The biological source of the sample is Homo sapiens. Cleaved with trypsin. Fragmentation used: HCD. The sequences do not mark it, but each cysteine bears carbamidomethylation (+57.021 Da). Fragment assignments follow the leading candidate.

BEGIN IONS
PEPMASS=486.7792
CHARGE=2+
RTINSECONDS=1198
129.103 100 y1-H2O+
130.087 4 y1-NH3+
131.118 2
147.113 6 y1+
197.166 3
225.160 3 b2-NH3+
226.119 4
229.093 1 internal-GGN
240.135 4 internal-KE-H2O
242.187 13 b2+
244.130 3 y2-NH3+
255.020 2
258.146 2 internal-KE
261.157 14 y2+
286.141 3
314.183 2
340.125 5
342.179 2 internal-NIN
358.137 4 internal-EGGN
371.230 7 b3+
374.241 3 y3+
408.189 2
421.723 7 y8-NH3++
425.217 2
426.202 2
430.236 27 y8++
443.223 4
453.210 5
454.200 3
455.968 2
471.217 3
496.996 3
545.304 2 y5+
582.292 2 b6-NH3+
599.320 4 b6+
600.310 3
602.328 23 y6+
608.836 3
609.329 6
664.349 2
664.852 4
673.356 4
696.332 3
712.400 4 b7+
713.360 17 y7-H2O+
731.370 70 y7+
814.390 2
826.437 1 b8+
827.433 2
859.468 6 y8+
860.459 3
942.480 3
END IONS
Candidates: {"LKEGGNINK": "99%"}
PTMs: none
Chemical formula: C41H73N13O14
Calculated mass: 971.5400 Da
Mass error: +4.0 ppm
Bonds covered: 7 of 8
Protein: Kinesin-like protein KIF16B (KIF16B, Q96L93)
Location: 269-277
Precursor neutral mass: 971.544 Da
Residues the ladder does not order: G5-N6